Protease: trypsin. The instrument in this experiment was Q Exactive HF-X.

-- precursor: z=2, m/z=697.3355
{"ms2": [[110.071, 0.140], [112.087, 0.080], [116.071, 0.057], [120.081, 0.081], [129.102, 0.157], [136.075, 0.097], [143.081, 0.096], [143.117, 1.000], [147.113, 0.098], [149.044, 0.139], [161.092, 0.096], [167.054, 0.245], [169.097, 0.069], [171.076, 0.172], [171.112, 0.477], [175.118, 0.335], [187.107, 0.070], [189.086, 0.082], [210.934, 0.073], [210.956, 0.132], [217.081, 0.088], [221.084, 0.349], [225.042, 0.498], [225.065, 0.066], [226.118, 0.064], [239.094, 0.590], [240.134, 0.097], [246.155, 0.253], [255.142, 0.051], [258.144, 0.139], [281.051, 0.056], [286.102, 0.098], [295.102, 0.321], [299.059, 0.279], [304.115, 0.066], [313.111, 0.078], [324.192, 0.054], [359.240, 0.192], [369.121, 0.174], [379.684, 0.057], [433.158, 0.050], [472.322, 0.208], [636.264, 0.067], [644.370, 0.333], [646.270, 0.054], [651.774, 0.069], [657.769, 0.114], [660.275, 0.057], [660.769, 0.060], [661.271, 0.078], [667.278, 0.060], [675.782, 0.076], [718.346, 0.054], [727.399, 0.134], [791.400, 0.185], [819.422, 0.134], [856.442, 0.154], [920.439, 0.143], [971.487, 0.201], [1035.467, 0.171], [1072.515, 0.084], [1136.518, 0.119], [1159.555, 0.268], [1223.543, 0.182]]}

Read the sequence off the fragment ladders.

The precursor, m/z 697.3355 with charge state 2+, has neutral mass 1392.656 Da.

y ladder from the C-terminus, baseline water + proton = 19.018:
y1 175.118: +156.100 = R
y2 246.155: +71.037 = A
y3 359.240: +113.085 = L/I
y4 472.322: +113.082 = L/I
y6 644.370: +172.048 = a gap, perhaps D + G
y7 791.400: +147.030 = M(+15.99)
y8 920.439: +129.039 = E
y9 1035.467: +115.028 = D
y10 1136.518: +101.051 = T
y11 1223.543: +87.025 = S
Last y ion to MH+: 170.12 = a gap, perhaps A + V, or G + L/I

b-ion ladder, read starting at the N-terminus, from a single proton (1.007):
b2 171.112: +170.105 = a gap, perhaps A + V, or G + L/I
b3 258.144: +87.032 = S

Sequence with mass gaps: (170.105 Da)STDEM[Oxidation](172.048 Da)LLAR. I and L are not distinguished.

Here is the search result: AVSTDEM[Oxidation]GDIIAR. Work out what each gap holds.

170.105: AV, 170.106 by calculation
172.048: GD, 172.048 by calculation
Whole peptide: calculated 1392.655 Da, measured 1392.656.

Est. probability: 0.99
Interpreted peaks: 175.118 -> y1+ | 246.155 -> y2+ | 359.240 -> y3+ | 472.322 -> y4+ | 644.370 -> y6+ | 791.400 -> y7+ | 920.439 -> y8+ | 1035.467 -> y9+ | 1136.518 -> y10+ | 1223.543 -> y11+ | 171.112 -> b2+ | 258.144 -> b3+ | 856.442 -> y8-CH4SO+ | 1072.515 -> y10-CH4SO+ | 1159.555 -> y11-CH4SO+ | 240.134 -> b3-H2O+ | 143.117 -> a2+ | 286.102 -> int. STD-H2O | 304.115 -> int. STD | 433.158 -> int. STDE | 112.087 -> R-NH3 immonium